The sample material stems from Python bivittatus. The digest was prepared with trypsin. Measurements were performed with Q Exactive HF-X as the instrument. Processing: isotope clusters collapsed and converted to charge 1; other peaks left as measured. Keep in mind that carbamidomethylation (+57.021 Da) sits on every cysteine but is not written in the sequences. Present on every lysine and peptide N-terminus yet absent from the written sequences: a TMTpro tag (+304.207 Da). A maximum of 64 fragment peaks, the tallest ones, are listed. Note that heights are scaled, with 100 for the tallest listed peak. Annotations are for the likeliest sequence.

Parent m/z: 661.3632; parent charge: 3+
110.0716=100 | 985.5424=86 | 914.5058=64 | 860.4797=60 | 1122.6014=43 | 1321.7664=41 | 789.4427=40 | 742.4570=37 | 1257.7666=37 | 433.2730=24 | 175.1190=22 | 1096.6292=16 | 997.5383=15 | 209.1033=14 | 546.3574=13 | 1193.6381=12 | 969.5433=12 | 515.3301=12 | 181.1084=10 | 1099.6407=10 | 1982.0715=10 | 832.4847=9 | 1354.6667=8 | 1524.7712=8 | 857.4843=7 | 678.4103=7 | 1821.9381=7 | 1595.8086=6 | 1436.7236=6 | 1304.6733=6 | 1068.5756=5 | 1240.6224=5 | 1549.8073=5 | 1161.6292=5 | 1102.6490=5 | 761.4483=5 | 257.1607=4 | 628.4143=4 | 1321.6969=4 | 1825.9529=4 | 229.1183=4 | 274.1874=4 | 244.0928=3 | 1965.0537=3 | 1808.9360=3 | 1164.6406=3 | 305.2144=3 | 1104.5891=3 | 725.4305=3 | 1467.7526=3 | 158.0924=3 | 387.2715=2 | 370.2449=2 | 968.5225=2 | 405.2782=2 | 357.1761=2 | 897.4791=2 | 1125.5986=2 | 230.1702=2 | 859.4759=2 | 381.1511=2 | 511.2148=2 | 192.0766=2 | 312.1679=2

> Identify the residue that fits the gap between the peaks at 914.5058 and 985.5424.
The separation is 71.0366, consistent with alanine (A) at residue mass 71.0371.

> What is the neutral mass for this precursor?
The value is 1981.068 Da, the product of (m/z − 1.00728) and 3.

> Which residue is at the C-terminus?
Arginine, written R.

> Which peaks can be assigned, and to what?
y1 175.1190
y2 274.1874
y3 387.2715
y5 515.3301
y6 628.4143
y7 742.4570
y8 857.4843
y9 914.5058
y10 985.5424
y11 1122.6014
y12 1193.6381
y13 1321.6969
y14 1436.7236
y15 1549.8073
b1 433.2730
b2 546.3574
b4 789.4427
b5 860.4797
b6 997.5383
b7 1068.5756
b8 1125.5986
b9 1240.6224
b10 1354.6667
b11 1467.7526
b12 1524.7712
b13 1595.8086
y1-NH3 158.0924
y2-NH3 257.1607
y3-NH3 370.2449
y7-NH3 725.4305
y9-NH3 897.4791
y10-NH3 968.5225
y11-H2O 1104.5891
y13-NH3 1304.6733
a1 405.2782
a4 761.4483
a5 832.4847
a6 969.5433
parent 1982.0715
AH-CO internal 181.1084
AH internal 209.1033
LD internal 229.1183
DQ internal 244.0928
LDQ internal 357.1761
HAGD internal 381.1511
immonium H 110.0716
intact tag 305.2144

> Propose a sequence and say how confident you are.
QLDQAHAGDNLGALVR (0.99)

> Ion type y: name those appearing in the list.
y1, y2, y3, y5, y6, y7, y8, y9, y10, y11, y12, y13, y14 and y15.

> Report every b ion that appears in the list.
b1, b2, b4, b5, b6, b7, b8, b9, b10, b11, b12 and b13.

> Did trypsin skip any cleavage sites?
None present.